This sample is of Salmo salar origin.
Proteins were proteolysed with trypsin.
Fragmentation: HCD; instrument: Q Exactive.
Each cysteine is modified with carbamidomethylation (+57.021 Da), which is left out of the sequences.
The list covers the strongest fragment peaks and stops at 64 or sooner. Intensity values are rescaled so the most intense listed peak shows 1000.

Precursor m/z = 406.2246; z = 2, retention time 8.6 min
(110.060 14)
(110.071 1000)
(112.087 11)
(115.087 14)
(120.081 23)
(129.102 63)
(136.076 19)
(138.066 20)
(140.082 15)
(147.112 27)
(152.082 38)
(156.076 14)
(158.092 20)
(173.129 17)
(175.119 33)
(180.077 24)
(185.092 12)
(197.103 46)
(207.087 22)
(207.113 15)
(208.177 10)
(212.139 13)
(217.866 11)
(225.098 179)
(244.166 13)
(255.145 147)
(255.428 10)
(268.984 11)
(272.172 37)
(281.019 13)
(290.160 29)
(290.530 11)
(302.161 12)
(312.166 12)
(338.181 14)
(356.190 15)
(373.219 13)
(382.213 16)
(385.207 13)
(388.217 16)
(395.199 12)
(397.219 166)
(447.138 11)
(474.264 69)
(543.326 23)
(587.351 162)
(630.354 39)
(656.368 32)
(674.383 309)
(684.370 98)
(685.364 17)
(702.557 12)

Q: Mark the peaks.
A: y(1) +R at 175.119 | y(2) +P at 272.172 | y(3) +T at 373.219 | y(4) +T at 474.264 | y(5) +L at 587.351 | y(6) +S at 674.383 | b(2) +HS at 225.098 | b(3) +L at 338.181 | y(1)-NH3 at 158.092 | y(2)-NH3 at 255.145 | y(3)-NH3 at 356.190 | y(6)-H2O at 656.368 | b(2)-H2O at 207.087 | a(2) at 197.103 | prec-H2O²⁺ at 397.219 | imm(H) at 110.071 | imm(R-NH3) at 112.087

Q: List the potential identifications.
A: HSLTTPR, probability 99%

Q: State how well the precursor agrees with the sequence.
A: Theory gives m/z 406.2247; the error is then -0.2 ppm.